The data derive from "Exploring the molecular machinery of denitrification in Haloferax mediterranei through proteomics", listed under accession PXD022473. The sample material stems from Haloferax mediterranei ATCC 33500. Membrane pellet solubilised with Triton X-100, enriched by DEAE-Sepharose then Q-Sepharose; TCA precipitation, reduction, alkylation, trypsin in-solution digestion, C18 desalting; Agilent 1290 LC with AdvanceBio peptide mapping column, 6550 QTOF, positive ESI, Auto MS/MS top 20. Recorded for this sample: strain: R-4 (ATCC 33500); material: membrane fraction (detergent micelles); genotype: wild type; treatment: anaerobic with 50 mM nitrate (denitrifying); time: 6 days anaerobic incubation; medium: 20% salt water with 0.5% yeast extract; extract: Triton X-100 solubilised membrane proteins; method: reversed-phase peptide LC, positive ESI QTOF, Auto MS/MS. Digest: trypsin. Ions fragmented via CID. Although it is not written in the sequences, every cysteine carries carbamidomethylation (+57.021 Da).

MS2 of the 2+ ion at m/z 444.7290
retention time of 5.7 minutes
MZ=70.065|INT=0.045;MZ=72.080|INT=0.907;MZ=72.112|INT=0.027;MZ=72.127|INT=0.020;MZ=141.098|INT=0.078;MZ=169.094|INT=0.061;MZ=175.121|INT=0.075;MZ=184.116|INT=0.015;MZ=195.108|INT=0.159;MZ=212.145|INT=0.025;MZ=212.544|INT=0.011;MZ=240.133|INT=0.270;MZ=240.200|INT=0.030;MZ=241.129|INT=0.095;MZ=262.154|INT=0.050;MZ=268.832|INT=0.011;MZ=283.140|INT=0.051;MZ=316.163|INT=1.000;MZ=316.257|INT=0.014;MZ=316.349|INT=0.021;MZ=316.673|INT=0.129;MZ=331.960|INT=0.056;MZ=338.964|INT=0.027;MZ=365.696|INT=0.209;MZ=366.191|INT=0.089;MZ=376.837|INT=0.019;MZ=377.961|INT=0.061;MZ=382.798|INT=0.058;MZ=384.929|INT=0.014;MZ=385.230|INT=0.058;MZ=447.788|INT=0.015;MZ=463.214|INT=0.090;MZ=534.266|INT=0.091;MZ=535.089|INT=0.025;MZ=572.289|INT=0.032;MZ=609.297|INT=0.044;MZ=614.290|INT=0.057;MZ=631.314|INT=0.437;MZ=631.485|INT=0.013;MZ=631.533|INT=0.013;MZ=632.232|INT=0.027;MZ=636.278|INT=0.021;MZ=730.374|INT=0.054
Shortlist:
#1 GTVPANSSR 95%
Modifications: none
Chemical formula: C35H61N13O14
Matched intensity: 71%
Bonds covered: 5 of 8
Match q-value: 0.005
From protein: Uncharacterized protein (HFX_6075, I3RAE2)
Species: Haloferax mediterranei
Order not shown by the fragments: G1-T2, A5-S7
Fragment assignments: 70.07: imm(P), 72.08: imm(V), 175.12: y1, 240.13: b3-H2O, 262.15: y2, 283.14: int(PAN), 316.16: y6^2+, 365.70: y7^2+, 534.27: y5, 609.30: b7-H2O, 614.29: y6-NH3, 631.31: y6, 730.37: y7